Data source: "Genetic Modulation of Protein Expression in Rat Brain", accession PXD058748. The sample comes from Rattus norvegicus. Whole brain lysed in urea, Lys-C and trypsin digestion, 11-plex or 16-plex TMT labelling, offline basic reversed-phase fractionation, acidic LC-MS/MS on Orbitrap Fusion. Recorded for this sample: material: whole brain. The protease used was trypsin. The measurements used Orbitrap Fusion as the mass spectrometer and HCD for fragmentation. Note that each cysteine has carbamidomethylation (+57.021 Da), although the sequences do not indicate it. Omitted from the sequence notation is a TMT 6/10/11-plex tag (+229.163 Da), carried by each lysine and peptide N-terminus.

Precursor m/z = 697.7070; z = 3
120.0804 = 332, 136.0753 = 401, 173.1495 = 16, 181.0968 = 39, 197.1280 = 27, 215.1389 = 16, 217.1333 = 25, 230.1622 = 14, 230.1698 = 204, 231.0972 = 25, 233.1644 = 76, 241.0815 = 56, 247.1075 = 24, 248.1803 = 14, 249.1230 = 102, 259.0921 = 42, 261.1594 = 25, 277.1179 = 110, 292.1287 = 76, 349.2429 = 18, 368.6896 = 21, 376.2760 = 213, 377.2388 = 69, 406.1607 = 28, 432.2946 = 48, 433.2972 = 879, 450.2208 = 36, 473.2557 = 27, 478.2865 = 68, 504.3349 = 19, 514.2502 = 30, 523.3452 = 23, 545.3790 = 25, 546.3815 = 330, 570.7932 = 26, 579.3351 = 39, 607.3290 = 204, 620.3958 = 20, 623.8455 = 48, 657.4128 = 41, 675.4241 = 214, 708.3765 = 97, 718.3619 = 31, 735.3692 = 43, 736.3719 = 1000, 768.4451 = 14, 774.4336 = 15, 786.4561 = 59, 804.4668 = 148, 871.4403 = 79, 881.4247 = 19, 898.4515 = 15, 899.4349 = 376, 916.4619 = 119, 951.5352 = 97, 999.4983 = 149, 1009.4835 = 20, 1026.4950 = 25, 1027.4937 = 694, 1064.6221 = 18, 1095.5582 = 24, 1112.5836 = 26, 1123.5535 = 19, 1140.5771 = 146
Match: FTEEYQLFEELGK, probability 99%
PTMs: only the fixed ones; Chemical formula: C92[13C]8H149N17[15N]2O29; Calculated mass: 2090.0978 Da; Error: +0.7 ppm; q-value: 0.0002; Protein: Calcium/calmodulin-dependent protein kinase type II subunit alpha (Camk2a, P11275); Protein positions: 9-21; Organism: Rattus norvegicus; Observed mass: 2090.099 Da
Matched peaks:
376.2760	y1
433.2972	y2
546.3815	y3
675.4241	y4
804.4668	y5
951.5352	y6
1064.6221	y7
377.2388	b1
478.2865	b2
607.3290	b3
736.3719	b4
899.4349	b5
1027.4937	b6
1140.5771	b7
657.4128	y4-H2O
786.4561	y5-H2O
718.3619	b4-H2O
881.4247	b5-H2O
1009.4835	b6-H2O
1123.5535	b7-NH3
349.2429	a1
579.3351	a3
708.3765	a4
871.4403	a5
999.4983	a6
1112.5836	a7
231.0972	TE internal
233.1644	LF-CO internal
241.0815	EE-H2O internal
249.1230	FE-CO internal
259.0921	EE internal
261.1594	LF internal
277.1179	FE internal
292.1287	YQ internal
406.1607	FEE internal
120.0804	F immonium
136.0753	Y immonium
230.1698	tag ion